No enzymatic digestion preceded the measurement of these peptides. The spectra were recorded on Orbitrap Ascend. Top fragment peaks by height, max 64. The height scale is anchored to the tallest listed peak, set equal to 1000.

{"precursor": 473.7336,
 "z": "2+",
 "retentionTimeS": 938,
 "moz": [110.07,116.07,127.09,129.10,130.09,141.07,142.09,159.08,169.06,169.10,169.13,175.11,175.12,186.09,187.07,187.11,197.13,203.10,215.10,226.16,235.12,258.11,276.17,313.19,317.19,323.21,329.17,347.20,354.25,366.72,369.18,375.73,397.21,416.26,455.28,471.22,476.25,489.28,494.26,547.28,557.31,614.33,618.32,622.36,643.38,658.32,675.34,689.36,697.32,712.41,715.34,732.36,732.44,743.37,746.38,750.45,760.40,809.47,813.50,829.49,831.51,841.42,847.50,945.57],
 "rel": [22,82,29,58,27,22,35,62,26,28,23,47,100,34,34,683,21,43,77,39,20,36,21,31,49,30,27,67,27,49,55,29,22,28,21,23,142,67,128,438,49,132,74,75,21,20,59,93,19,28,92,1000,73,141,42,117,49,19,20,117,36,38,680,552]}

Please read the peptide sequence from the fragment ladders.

The precursor has m/z 473.7336 and charge 2+, which gives a neutral mass of 945.453 Da.

Start at 19.018 (water plus a proton) and follow the y series from the C-terminus:
y1 175.12: +156.10 = R
y2 276.17: +101.05 = T
y3 347.20: +71.03 = A
y4 476.25: +129.05 = E
y5 547.28: +71.03 = A
y6 675.34: +128.06 = Q
y7 732.36: +57.02 = G
MH+ exceeds the last y ion by 214.10, corresponding to a gap that may be D + V (this step gives no order)

b-ion series, N-terminus onward, starting at 1.007 (a proton):
b2 215.10: +214.09 = a gap that may be D + V (this step gives no order)
b(n) 471.22: +256.12 = a mass that would fit Q + Q

What the steps support is <gap 214.09>GQAEATR; they leave the rest open.

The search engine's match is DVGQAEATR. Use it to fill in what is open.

DV accounts for the 214.09 gap (calc. 214.095).
The peptide's calculated mass is 945.452 Da.

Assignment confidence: 99%
Peak assignments: y7 = 732.36 | a2 = 187.11 | y5 = 547.28 | y4 = 476.25 | y1 = 175.12 | y7-NH3 = 715.34 | b2 = 215.10 | y3 = 347.20 | y6 = 675.34 | GQ internal = 186.09 | y6-H2O²⁺ = 329.17 | b5 = 471.22 | y2 = 276.17 | y6-NH3 = 658.32
Likely interfering peptide: VPKKPPPSP [z=2] - y1 = 116.07 | b2 = 197.13 | y2 = 203.10 | y4 = 397.21 | y5 = 494.26 | y6 = 622.36 | y7 = 750.45 | b8 = 831.51 | y8 = 847.50